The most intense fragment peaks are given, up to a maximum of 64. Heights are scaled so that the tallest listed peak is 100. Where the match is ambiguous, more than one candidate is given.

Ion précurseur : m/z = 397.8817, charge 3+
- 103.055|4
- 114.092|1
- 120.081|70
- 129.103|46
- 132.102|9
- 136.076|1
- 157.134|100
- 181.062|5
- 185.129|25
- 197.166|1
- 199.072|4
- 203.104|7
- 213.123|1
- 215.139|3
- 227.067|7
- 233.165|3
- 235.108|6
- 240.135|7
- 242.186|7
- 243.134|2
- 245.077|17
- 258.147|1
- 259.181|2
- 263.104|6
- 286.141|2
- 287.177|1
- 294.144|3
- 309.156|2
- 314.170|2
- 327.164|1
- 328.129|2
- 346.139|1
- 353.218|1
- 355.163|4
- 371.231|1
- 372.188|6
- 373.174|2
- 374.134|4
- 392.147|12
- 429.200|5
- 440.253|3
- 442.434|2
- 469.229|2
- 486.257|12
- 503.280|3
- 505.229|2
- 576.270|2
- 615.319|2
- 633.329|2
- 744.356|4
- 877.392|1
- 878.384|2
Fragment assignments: 114.092 = y1-18 | 120.081 = imm. F | 132.102 = y1 | 157.134 = a2 | 185.129 = b2 | 215.139 = int. IE-28 | 227.067 = int. ED-18 | 235.108 = int. DF-28 | 240.135 = int. KE-18 | 242.186 = int. LK | 243.134 = int. IE | 245.077 = int. ED | 258.147 = int. KE | 263.104 = int. DF | 314.170 = b3 | 353.218 = int. LKE-18 | 371.231 = int. LKE | 372.188 = int. KEN | 374.134 = int. EDF-18 | 392.147 = int. EDF | 429.200 = b4 | 486.257 = y4-17 | 503.280 = y4 | 505.229 = int. IEDF | 576.270 = b5
Peptide matches: {"AIEDFLKENL": "confident"}
Calculated mass: 1190.6183 Da | Precursor error: +4.2 ppm | Share of listed intensity explained: 74% | Bond coverage: 6 of 9 | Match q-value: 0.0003 | Precursor neutral mass: 1190.623 Da | Stretches of unproven order: A1-I2, K7-N9

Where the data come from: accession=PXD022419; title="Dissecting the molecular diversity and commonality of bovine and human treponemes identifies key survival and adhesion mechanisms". Conditions of this sample: material: cell pellet. Enzyme used for proteolysis: trypsin. These spectra were measured on Q Exactive.